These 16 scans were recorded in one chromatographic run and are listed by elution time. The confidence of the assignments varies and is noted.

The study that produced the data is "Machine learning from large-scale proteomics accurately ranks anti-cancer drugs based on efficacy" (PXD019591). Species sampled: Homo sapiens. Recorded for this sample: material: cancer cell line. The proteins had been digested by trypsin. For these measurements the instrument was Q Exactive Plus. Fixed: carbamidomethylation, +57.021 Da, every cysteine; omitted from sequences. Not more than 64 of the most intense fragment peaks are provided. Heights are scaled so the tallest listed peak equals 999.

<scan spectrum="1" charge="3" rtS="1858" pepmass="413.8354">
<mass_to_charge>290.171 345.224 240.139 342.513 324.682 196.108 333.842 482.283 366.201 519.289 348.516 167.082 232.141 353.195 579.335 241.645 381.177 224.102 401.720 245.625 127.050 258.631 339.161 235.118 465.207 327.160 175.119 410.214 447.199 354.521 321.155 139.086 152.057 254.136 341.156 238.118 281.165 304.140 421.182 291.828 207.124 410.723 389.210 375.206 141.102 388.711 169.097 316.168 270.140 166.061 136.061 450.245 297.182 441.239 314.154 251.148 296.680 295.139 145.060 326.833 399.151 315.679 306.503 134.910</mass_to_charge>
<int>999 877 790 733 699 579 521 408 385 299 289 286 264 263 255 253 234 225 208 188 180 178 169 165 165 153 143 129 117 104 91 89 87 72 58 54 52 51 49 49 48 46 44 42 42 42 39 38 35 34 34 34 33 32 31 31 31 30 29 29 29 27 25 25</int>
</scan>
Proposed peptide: GS[Phospho]PATS[Phospho]PHLGR
Conf.: 90%
Not ruled out: GS[Phospho]PAT[Phospho]SPHLGR 10%
Too few site-determining ions to place the modification firmly.
Calculated mass: 1238.4846 Da | Cleavages seen: 6 of 10 | From protein: Ras and Rab interactor 1 (RIN1, Q13671) | Residues: 332-342
Peak identities (first sequence): 175.119 (y1) | 232.141 (y2) | 345.224 (y3) | 482.283 (y4) | 241.645 (y4^2+) | 579.335 (y5) | 290.171 (y5^2+) | 339.161 (y9^3+) | 324.682 (y6-H3PO4^2+) | 375.206 (y7-H3PO4^2+) | 410.723 (y8-H3PO4^2+) | 127.050 (b2-H3PO4) | 224.102 (b3-H3PO4) | 295.139 (b4-H3PO4) | 399.151 (b8-H3PO4^2+) | 381.177 (prec-H3PO4^3+)

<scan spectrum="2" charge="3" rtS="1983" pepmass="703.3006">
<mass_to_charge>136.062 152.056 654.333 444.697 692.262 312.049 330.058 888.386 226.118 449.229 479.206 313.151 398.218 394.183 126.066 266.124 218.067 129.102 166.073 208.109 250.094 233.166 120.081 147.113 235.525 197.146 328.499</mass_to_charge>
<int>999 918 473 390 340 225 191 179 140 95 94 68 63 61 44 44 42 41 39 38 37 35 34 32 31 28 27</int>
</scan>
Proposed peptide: FIHQQPQSSS[Phospho]PVY[Phospho]GSSAK
Conf.: 70%
Not ruled out: FIHQQPQS[Phospho]SSPVY[Phospho]GSSAK 10%; FIHQQPQSS[Phospho]SPVY[Phospho]GSSAK 5%; something unlisted 15%
Too few site-determining ions to place the modification firmly.
From protein: Paxillin (PXN, P49023) | Residues: 76-93
Peak identities (first sequence): 147.113 (y1) | 449.229 (y5) | 692.262 (y6) | 888.386 (y8) | 444.697 (y8^2+) | 398.218 (b3) | 654.333 (b5) | 129.102 (y1-H2O) | 479.206 (y9-H3PO4^2+) | 233.166 (a2) | 313.151 (int(PQS)) | 394.183 (int(HQQ)) | 120.081 (F immonium)

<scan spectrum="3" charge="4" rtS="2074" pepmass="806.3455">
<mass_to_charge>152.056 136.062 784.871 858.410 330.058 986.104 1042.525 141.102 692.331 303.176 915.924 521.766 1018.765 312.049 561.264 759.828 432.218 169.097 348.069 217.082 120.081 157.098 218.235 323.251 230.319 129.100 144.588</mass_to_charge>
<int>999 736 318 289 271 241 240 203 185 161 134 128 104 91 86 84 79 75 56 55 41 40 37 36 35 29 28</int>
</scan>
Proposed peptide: APSEEELHGDQTDFGQGSQS[Phospho]PQKQEEQR
Conf.: 55%
Not ruled out: APSEEELHGDQTDFGQGS[Phospho]QSPQKQEEQR 35%
Too few site-determining ions to place the modification firmly.
From protein: Protein phosphatase Slingshot homolog 3 (SSH3, Q8TE77) | Residues: 68-95
Peak identities (first sequence): 303.176 (y2) | 432.218 (y3) | 561.264 (y4) | 1042.525 (y8) | 521.766 (y8^2+) | 1018.765 (y26^3+) | 169.097 (b2) | 692.331 (y12-H3PO4^2+) | 784.871 (y14-H3PO4^2+) | 858.410 (y15-H3PO4^2+) | 915.924 (y16-H3PO4^2+) | 141.102 (a2) | 217.082 (int(SE)) | 120.081 (F immonium)

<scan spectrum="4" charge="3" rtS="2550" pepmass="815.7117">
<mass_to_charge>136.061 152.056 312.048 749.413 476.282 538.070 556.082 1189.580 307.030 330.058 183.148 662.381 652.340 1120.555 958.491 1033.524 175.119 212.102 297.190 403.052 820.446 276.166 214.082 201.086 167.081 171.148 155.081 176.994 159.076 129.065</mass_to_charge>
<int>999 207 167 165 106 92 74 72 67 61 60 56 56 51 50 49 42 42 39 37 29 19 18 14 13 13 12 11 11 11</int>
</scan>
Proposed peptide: ASASGSGAQVGGPISSGS[Phospho]SASSVTVTR
Conf.: 45%
Not ruled out: ASASGSGAQVGGPISSGSS[Phospho]ASSVTVTR 30%; ASASGSGAQVGGPISS[Phospho]GSSASSVTVTR 10%; something unlisted 15%
Too few site-determining ions to place the modification firmly.
From protein: Prelamin-A/C (LMNA, P02545) | Residues: 598-624
Peak identities (first sequence): 175.119 (y1) | 276.166 (y2) | 476.282 (y4) | 662.381 (y6) | 749.413 (y7) | 820.446 (y8) | 159.076 (b2) | 1033.524 (y11-H3PO4) | 1120.555 (y12-H3PO4) | 212.102 (b3-H2O)

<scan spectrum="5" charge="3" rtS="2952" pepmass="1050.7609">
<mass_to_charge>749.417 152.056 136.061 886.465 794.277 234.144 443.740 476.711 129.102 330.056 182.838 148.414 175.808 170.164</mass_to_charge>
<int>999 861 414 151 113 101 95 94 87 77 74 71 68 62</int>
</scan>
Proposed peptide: KS[Phospho]GVSSDNEDDDDEEDGNYLHPSLFASK
Conf.: 20%
Not ruled out: KSGVSS[Phospho]DNEDDDDEEDGNYLHPSLFASK 15%; KSGVS[Phospho]SDNEDDDDEEDGNYLHPSLFASK 15%; KSGVSSDNEDDDDEEDGNY[Phospho]LHPSLFASK 5%; something unlisted 45%
Too few site-determining ions to place the modification firmly.
Peak identities (first sequence): 234.144 (y2) | 749.417 (y7) | 886.465 (y8) | 443.740 (y8^2+) | 129.102 (y1-H2O)

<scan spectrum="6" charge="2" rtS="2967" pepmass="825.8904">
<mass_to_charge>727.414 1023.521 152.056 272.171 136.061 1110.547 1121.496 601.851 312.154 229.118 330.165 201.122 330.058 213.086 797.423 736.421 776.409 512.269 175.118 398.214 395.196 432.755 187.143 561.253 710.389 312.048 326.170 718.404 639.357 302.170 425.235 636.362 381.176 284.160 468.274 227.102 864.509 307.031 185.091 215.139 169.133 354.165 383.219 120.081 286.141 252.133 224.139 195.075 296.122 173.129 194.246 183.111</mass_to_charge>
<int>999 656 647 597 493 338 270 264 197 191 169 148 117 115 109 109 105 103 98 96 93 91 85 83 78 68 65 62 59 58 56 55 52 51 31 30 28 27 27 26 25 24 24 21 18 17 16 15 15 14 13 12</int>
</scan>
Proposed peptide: VETLSPESALQGS[Phospho]PR
Conf.: 99%
Not ruled out: none in contention
Calculated mass: 1649.7662 Da | Cleavages seen: 5 of 14 | From protein: Forkhead box protein C2 (FOXC2, Q99958) | Residues: 228-242
Peak identities: 175.118 (y1) | 272.171 (y2) | 1121.496 (y10) | 561.253 (y10^2+) | 229.118 (b2) | 330.165 (b3) | 398.214 (y4-H3PO4) | 639.357 (y6-H3PO4) | 710.389 (y7-H3PO4) | 797.423 (y8-H3PO4) | 1023.521 (y10-H3PO4) | 1110.547 (y11-H3PO4) | 312.154 (b3-H2O) | 425.235 (b4-H2O) | 512.269 (b5-H2O) | 201.122 (a2) | 302.170 (a3) | 185.091 (int(SP)) | 187.143 (int(TL-CO)) | 215.139 (int(TL)) | 227.102 (int(PE))

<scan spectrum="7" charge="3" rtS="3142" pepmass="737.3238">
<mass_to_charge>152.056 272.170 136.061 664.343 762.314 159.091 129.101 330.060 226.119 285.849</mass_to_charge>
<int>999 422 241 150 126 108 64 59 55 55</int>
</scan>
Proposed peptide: KGSPVSEIGWET[Phospho]PPPES[Phospho]PR
Conf.: 30%
Not ruled out: KGS[Phospho]PVSEIGWETPPPES[Phospho]PR 25%; KGSPVS[Phospho]EIGWETPPPES[Phospho]PR 5%; something unlisted 40%
Too few site-determining ions to place the modification firmly.
Peak identities (first sequence): 272.170 (y2) | 762.314 (y6) | 664.343 (y6-H3PO4) | 159.091 (W immonium)

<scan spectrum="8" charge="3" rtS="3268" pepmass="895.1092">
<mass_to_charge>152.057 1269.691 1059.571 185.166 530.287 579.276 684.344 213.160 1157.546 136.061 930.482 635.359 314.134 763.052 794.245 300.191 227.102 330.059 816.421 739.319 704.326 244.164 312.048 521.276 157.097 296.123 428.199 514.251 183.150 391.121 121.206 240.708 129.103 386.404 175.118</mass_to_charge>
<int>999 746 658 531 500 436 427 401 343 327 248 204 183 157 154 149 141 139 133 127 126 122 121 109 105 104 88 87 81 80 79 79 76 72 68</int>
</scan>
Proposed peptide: VLSPESLSCTEIPIPLNERHS[Phospho]PK
Conf.: 90%
Not ruled out: none in contention
Calculated mass: 2682.3088 Da | Cleavages seen: 6 of 22 | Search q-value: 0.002 | From protein: Junctional cadherin 5-associated protein (JCAD, Q9P266) | Residues: 235-257
Peak identities: 244.164 (y2) | 704.326 (y5) | 1157.546 (y9) | 579.276 (y9^2+) | 684.344 (y11^2+) | 213.160 (b2) | 300.191 (b3) | 129.103 (y1-H2O) | 157.097 (y3-H3PO4^2+) | 1059.571 (y9-H3PO4) | 530.287 (y9-H3PO4^2+) | 635.359 (y11-H3PO4^2+) | 930.482 (y16-H3PO4^2+) | 185.166 (a2) | 227.102 (int(PE)) | 296.123 (int(SPE-H2O)) | 314.134 (int(SPE)) | 514.251 (int(PESLS))

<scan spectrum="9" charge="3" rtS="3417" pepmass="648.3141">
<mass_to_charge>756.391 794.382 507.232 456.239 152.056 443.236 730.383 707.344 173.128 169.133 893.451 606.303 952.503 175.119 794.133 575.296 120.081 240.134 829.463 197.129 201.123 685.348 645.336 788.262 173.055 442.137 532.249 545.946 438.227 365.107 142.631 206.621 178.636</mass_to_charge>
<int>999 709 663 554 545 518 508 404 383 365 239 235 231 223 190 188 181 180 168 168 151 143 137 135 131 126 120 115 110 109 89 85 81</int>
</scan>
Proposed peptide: SLSSS[Phospho]LQAPVVSTVGM[Oxidation]QR
Conf.: 35%
Not ruled out: SLSS[Phospho]SLQAPVVSTVGM[Oxidation]QR 30%; SLS[Phospho]SSLQAPVVSTVGM[Oxidation]QR 30%
Too few site-determining ions to place the modification firmly.
From protein: Keratin, type I cytoskeletal 20 (KRT20, P35900) | Residues: 11-28
Peak identities (first sequence): 175.119 (y1) | 507.232 (y4) | 606.303 (y5) | 707.344 (y6) | 794.382 (y7) | 893.451 (y8) | 201.123 (b2) | 443.236 (y4-CH4SO) | 730.383 (y7-CH4SO) | 438.227 (y8-H2O^2+) | 685.348 (b7-H3PO4) | 756.391 (b8-H3PO4) | 952.503 (b10-H3PO4) | 173.128 (a2) | 169.133 (int(PV-CO)) | 197.129 (int(PV))

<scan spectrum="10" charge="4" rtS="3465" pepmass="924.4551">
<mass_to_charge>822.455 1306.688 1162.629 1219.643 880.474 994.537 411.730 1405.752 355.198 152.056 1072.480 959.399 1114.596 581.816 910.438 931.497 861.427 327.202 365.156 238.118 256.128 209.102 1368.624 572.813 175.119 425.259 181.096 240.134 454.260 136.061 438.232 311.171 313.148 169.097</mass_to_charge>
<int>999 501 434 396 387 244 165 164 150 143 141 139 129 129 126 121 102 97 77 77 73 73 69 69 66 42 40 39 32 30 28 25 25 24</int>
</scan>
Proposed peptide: AHSS[Phospho]PASLQLGAVS[Phospho]PGTLTPTGVVSGPAATPTAQHLR
Conf.: 50%
Not ruled out: AHS[Phospho]SPASLQLGAVS[Phospho]PGTLTPTGVVSGPAATPTAQHLR 15%; AHSSPAS[Phospho]LQLGAVS[Phospho]PGTLTPTGVVSGPAATPTAQHLR 10%; AHSS[Phospho]PASLQLGAVSPGTLT[Phospho]PTGVVSGPAATPTAQHLR 5%; something unlisted 20%
Too few site-determining ions to place the modification firmly.
From protein: Transcriptional coactivator YAP1 (YAP1, P46937) | Residues: 125-161
Peak identities (first sequence): 175.119 (y1) | 425.259 (y3) | 822.455 (y7) | 411.730 (y7^2+) | 994.537 (y9) | 1162.629 (y11) | 581.816 (y11^2+) | 1219.643 (y12) | 1306.688 (y13) | 1405.752 (y14) | 880.474 (y18^2+) | 209.102 (b2) | 959.399 (b9) | 1072.480 (b10) | 572.813 (y11-H2O^2+) | 365.156 (b4-H3PO4) | 861.427 (b9-H3PO4) | 1368.624 (b14-H3PO4) | 169.097 (int(PA)) | 238.118 (int(PAS-H2O)) | 240.134 (int(PAA)) | 256.128 (int(PAS)) | 313.148 (int(SGPA)) | 355.198 (int(PTGV)) | 438.232 (int(PAATP))

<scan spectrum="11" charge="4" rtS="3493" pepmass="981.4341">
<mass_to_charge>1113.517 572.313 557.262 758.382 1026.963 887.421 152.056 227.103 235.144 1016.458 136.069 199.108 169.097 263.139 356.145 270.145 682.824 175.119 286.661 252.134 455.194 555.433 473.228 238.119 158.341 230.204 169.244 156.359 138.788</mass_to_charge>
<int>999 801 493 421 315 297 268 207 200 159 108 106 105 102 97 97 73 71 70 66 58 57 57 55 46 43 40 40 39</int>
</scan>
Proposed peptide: YVEPPEMIGPMRPEQFSDEVEPAT[Phospho]PEEGEPATQR
Conf.: 70%
Not ruled out: YVEPPEMIGPMRPEQFS[Phospho]DEVEPATPEEGEPATQR 20%
Too few site-determining ions to place the modification firmly.
Peak identities (first sequence): 175.119 (y1) | 572.313 (y5) | 286.661 (y5^2+) | 758.382 (y7) | 887.421 (y8) | 557.262 (y10^2+) | 263.139 (b2) | 682.824 (y13-H3PO4^2+) | 235.144 (a2) | 169.097 (int(PA)) | 199.108 (int(EP-CO)) | 227.103 (int(EP)) | 252.134 (int(PAT-H2O)) | 270.145 (int(PAT)) | 356.145 (int(PEE)) | 455.194 (int(PPEM))

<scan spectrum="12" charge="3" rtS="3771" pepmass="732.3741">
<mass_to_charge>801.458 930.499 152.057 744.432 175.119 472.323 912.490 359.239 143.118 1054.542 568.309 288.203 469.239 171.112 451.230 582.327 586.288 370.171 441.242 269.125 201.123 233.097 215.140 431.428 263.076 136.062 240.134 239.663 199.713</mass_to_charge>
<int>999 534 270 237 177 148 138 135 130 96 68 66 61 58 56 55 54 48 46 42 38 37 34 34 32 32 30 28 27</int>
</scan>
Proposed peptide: AGS[Phospho]ATVLSGSIAGLEGGSQLALR
Conf.: 50%
Not ruled out: AGSAT[Phospho]VLSGSIAGLEGGSQLALR 25%; AGSATVLSGS[Phospho]IAGLEGGSQLALR 10%; AGSATVLS[Phospho]GSIAGLEGGSQLALR 5%
Too few site-determining ions to place the modification firmly.
From protein: Unconventional myosin-XVIIIa (MYO18A, Q92614) | Residues: 978-1000
Peak identities (first sequence): 175.119 (y1) | 288.203 (y2) | 359.239 (y3) | 472.323 (y4) | 744.432 (y7) | 801.458 (y8) | 930.499 (y9) | 912.490 (y9-H2O) | 269.125 (b4-H3PO4) | 370.171 (b5-H3PO4) | 469.239 (b6-H3PO4) | 582.327 (b7-H3PO4) | 143.118 (int(GL-CO)) | 171.112 (int(GL)) | 201.123 (int(TV))

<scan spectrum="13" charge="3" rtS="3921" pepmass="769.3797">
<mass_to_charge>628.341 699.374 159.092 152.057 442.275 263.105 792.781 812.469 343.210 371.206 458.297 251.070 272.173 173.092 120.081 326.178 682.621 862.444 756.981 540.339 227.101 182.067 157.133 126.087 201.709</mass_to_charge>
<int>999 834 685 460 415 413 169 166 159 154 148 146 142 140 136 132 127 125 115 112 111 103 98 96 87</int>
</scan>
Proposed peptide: TALPTSGSS[Phospho]AGELELLAGEVPAR
Conf.: 20%
Not ruled out: TALPTS[Phospho]GSSAGELELLAGEVPAR 20%; TALPTSGS[Phospho]SAGELELLAGEVPAR 20%; TALPT[Phospho]SGSSAGELELLAGEVPAR 20%; something unlisted 20%
Too few site-determining ions to place the modification firmly.
From protein: Epsin-1 (EPN1, Q9Y6I3) | Residues: 412-434
Peak identities (first sequence): 343.210 (y3) | 442.275 (y4) | 699.374 (y7) | 812.469 (y8) | 173.092 (b2) | 628.341 (b7) | 326.178 (y3-NH3)

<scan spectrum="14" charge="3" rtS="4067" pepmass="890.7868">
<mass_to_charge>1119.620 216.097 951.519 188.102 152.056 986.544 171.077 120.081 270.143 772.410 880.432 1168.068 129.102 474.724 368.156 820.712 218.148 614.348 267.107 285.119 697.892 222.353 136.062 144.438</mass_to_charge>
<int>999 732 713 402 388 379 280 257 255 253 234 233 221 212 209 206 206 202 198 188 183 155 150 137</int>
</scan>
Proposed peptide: NTSTVVS[Phospho]PSLLEKDPAFQMITIAK
Conf.: 40%
Not ruled out: NTSTVVSPS[Phospho]LLEKDPAFQMITIAK 10%; NTS[Phospho]TVVSPSLLEKDPAFQMITIAK 5%; something unlisted 45%
Too few site-determining ions to place the modification firmly.
Peak identities (first sequence): 218.148 (y2) | 951.519 (y8) | 1119.620 (y10) | 216.097 (b2) | 129.102 (y1-H2O) | 285.119 (b3-H2O) | 188.102 (a2) | 120.081 (F immonium)

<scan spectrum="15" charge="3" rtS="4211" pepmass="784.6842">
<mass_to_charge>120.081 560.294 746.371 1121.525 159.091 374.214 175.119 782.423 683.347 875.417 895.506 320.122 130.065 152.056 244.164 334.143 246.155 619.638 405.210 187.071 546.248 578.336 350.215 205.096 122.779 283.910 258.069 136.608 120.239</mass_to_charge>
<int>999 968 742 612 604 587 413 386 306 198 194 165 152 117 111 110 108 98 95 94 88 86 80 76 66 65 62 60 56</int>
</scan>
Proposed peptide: FGDILHVINAS[Phospho]DDEWWQAR
Conf.: 99%
Not ruled out: none in contention
Calculated mass: 2351.0372 Da | Cleavages seen: 11 of 18 | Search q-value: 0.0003 | From protein: Disks large homolog 1 (DLG1, Q12959) | Residues: 609-627
Peak identities: 175.119 (y1) | 246.155 (y2) | 374.214 (y3) | 560.294 (y4) | 746.371 (y5) | 875.417 (y6) | 205.096 (b2) | 320.122 (b3) | 683.347 (b6) | 782.423 (b7) | 895.506 (b8) | 350.215 (int(LHV)) | 120.081 (F immonium) | 159.091 (W immonium)

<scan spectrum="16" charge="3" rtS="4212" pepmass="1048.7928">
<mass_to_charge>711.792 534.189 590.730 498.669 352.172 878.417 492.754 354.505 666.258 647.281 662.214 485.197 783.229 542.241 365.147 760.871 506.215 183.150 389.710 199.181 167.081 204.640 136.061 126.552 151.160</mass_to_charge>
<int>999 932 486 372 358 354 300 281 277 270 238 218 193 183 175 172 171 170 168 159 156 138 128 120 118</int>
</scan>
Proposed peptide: RGS[Phospho]S[Phospho]PDVHALLEITEESDAVLVDKSDSD
Conf.: 90%
Not ruled out: none in contention
Calculated mass: 3143.3585 Da | Cleavages seen: 7 of 27 | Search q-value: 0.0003 | From protein: Caveolae-associated protein 1 (CAVIN1, Q6NZI2) | Residues: 363-390
Peak identities: 666.258 (y6) | 878.417 (y8) | 498.669 (b8^2+) | 534.189 (b9^2+) | 590.730 (b10^2+) | 647.281 (b11^2+) | 711.792 (b12^2+) | 485.197 (b9-H3PO4^2+)